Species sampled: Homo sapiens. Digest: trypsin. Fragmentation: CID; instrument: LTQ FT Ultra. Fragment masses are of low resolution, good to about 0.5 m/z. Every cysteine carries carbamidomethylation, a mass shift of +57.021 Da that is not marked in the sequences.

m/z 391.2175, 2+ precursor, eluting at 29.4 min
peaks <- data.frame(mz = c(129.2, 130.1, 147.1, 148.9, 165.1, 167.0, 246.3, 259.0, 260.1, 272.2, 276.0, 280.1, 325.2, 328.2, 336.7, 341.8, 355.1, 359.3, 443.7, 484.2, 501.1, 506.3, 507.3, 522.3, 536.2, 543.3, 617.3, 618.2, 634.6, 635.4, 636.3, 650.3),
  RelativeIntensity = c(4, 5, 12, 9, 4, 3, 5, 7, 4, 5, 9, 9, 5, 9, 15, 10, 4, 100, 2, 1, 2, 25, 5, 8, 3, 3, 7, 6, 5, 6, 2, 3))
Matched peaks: 130.1 [y1-NH3], 147.1 [y1], 276.0 [b3], 506.3 [y4], 507.3 [y4 13C], 617.3 [b6-H2O]
Proposed peptide: GAFVLM(+15.99)K 90%
Modified residues: oxidation on M6; Molecular formula: C36H60N8O9S; Error: +0.1 ppm; Explained intensity: 21%; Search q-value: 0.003; Protein match: Stress-70 protein, mitochondrial (HSPA9, P38646); Protein positions: 167-173; Taxon: Homo sapiens; Specificity: one end was not made by the enzyme; Residues the ladder does not order: G1-F3, V4-M6